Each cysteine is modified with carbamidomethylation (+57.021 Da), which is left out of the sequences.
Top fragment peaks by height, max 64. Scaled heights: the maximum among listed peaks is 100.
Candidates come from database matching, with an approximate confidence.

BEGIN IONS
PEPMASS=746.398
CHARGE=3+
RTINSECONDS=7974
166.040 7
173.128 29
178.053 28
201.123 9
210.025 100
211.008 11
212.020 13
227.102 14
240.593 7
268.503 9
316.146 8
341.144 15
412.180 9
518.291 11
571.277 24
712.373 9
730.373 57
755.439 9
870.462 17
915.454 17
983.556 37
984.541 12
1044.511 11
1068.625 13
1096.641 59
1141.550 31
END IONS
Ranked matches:
1. SLDAIVRDLLPENAPDAATQK (very strong)
Modifications: none
Formula: C96H161N27O34
Theoretical neutral mass: 2236.1699 Da
Order taken from the database: S1-L2, A4-R7, N13-A14, P15-D16, A17-K21
Matched peaks:
  173.128 a2
  201.123 b2
  227.102 internal PE
  316.146 b3
  341.144 internal PEN
  412.180 internal PENA
  518.291 y5
  571.277 y11²⁺
  712.373 y7-H2O
  730.373 y7
  755.439 b7
  870.462 b8
  915.454 y9
  983.556 b9
  1044.511 y10
  1096.641 b10
  1141.550 y11

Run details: The study's record names Leishmania tarentolae and Trypanosoma cruzi cruzi. The peptides result from digestion with trypsin. Measurements were performed with Q Exactive as the instrument.